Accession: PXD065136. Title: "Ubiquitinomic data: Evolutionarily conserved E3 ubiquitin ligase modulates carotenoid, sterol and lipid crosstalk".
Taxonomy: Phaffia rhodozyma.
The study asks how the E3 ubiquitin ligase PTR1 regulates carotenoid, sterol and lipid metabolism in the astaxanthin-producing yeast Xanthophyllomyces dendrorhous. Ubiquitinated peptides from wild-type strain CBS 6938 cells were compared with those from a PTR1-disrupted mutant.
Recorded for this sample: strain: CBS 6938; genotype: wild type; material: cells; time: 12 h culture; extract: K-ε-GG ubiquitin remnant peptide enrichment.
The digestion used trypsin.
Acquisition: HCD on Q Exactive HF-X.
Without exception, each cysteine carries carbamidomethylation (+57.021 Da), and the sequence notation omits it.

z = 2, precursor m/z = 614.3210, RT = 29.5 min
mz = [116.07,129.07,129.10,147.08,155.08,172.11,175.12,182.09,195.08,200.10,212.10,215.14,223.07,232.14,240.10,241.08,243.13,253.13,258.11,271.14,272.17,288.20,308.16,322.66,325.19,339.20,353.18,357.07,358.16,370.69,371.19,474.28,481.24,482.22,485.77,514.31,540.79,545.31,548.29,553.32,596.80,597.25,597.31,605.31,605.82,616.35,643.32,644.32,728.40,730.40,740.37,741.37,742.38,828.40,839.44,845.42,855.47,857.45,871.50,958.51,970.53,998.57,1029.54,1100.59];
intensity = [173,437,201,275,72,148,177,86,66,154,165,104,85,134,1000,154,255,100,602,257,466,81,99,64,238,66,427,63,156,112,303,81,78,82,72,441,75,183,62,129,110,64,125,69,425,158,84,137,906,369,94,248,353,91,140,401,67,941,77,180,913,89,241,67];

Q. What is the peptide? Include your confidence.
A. EQLEDVK[+114.0429]RP
Assignment confidence: 99%

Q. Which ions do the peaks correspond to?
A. y1+ 116.07; internal LE-CO 215.14; b2-H2O+ 240.10; b2-NH3+ 241.08; internal LE 243.13; b2+ 258.11; y2+ 272.17; b3-H2O+ 353.18; internal LED 358.16; b3+ 371.19; b4-H2O+ 482.22; y7++ 485.77; y3+ 514.31; y8-H2O++ 540.79; b5-H2O+ 597.25; precursor-H2O++ 605.31; y5+ 728.40; y6-H2O+ 839.44; y6+ 857.45; y7+ 970.53

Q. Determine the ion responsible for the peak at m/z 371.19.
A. m/z 371.19 represents b3+, namely the first 3 residues (EQL), charge 1+.

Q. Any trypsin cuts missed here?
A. It has none.

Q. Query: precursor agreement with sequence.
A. From the calculated m/z, 614.3200, an error of +1.6 ppm follows.